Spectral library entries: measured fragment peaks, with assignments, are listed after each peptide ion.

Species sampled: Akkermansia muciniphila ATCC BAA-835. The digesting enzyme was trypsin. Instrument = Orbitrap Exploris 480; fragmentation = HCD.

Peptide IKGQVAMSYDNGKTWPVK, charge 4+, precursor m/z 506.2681
104.053, 688 immonium M
110.071, 186
129.102, 793 y1-H2O
130.086, 199 y1-NH3
136.076, 394 immonium Y
147.113, 399 y1
175.120, 225
183.149, 173
201.123, 233
223.108, 479
241.161, 202
249.674, 472
285.193, 195
288.202, 155
340.180, 185
340.683, 338
342.176, 165
343.234, 567 y3
427.266, 210 b4
466.254, 219
498.305, 202
522.775, 267 y9++
526.335, 384 b5
597.375, 345 b6
598.370, 386
604.309, 426 y10++
609.317, 200
615.318, 196
629.845, 162
630.359, 236 y5
647.824, 1000 y11++
654.847, 172
679.358, 238
680.360, 528
711.383, 179 b7-NH3
713.341, 570 y12++
783.359, 264
815.478, 210 y7
929.522, 201 y8
1044.541, 347 y9
Posterior probability: 0.99

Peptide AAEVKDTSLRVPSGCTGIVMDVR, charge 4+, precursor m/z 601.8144
143.081, 123 b2
171.149, 1000
175.119, 141 y1
199.144, 375
203.121, 76
272.124, 235 b3
274.187, 787 y2
288.203, 805
310.166, 102 y5++
371.193, 78 b4
389.214, 279 y3
403.230, 91
520.255, 757 y4
521.942, 79
619.323, 971 y5
633.340, 113
702.341, 172
706.379, 186 b14++
726.277, 102
732.407, 92 y6
757.885, 204 b15++
759.365, 151
780.408, 392
787.381, 74
789.430, 127 y7
793.873, 123
794.370, 270
802.878, 916
822.922, 77
825.348, 113
827.914, 178 b17-H2O++
836.920, 709 b17++
843.907, 72
852.414, 117
879.472, 305
879.964, 121
893.465, 186 b18++
1016.523, 83
1302.642, 90
1317.553, 144
Posterior probability: 0.99

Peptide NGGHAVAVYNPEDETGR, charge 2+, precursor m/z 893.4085
110.071, 108 immonium H
209.102, 49 HA internal
333.189, 56 y3
338.156, 167 a4
349.126, 55 b4-NH3
366.152, 372 b4
409.194, 151 a5
420.161, 127 b5-NH3
437.189, 665 b5
462.229, 166 y4
508.265, 125 a6
519.232, 115 b6-NH3
536.257, 566 b6
577.258, 75 y5
590.267, 93 y10++
607.294, 360 b7
689.333, 53 b8-NH3
706.364, 295 b8
769.898, 52
770.401, 240
779.369, 154 y14++
803.352, 362 y7
807.876, 53 y15++
836.384, 49 y16++
838.466, 64
869.428, 108 b9
875.902, 47
876.387, 63
884.417, 148
884.904, 357 parent-NH3++
917.396, 280 y8
977.440, 80
983.469, 125 b10
1080.459, 674 y9
1179.527, 437 y10
1233.563, 57
1250.563, 1000 y11
1349.634, 540 y12
1420.671, 371 y13
1539.794, 47
Posterior probability: 0.99

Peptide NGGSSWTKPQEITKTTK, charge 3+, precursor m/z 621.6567
129.102, 647 y1-H2O
141.102, 273
147.112, 212 y1
169.097, 430
172.071, 266 b2
175.119, 269
240.134, 231
284.124, 167
287.135, 266
341.145, 169
354.177, 195
358.172, 245
425.214, 244
469.204, 289
523.299, 266 y9++
531.261, 452
587.350, 198 y10++
593.307, 187
604.310, 343
612.800, 200
613.311, 399
637.871, 278 y11++
660.300, 758
730.905, 353 y12++
773.388, 923
774.410, 681 y13++
774.925, 172
816.409, 530
817.413, 1000
817.937, 234 y14++
818.428, 434
846.456, 248 y15++
874.962, 237 y16++
879.959, 278
888.452, 253
1000.576, 176
1002.489, 276
1045.589, 438 y9
1073.528, 422
1144.568, 211
Posterior probability: 0.99

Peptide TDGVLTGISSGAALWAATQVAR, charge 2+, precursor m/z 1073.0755
129.102, 200
175.119, 125 y1
272.125, 89 DGV internal
274.103, 276 b3
327.164, 80
345.177, 258 a4
373.170, 298 b4
458.261, 101 a5
468.243, 128 b5-H2O
473.285, 91 y4
486.255, 149 b5
551.283, 90
569.293, 105 b6-H2O
574.332, 138 y5
587.300, 89 b6
608.300, 76
616.333, 73 a7
626.313, 194 b7-H2O
644.324, 206 b7
645.368, 246 y6
716.406, 397 y7
729.416, 95 a8
739.398, 116 b8-H2O
757.405, 124 b8
902.485, 445 y8
1015.566, 260 y9
1086.605, 316 y10
1157.638, 135 y11
1214.664, 352 y12
1286.600, 84
1301.696, 395 y13
1388.729, 1000 y14
1501.800, 125 y15
1502.812, 132 y15 13C
1558.837, 394 y16
1659.891, 256 y17
1660.878, 317
1661.843, 97
1772.995, 81
1773.974, 95
Posterior probability: 0.99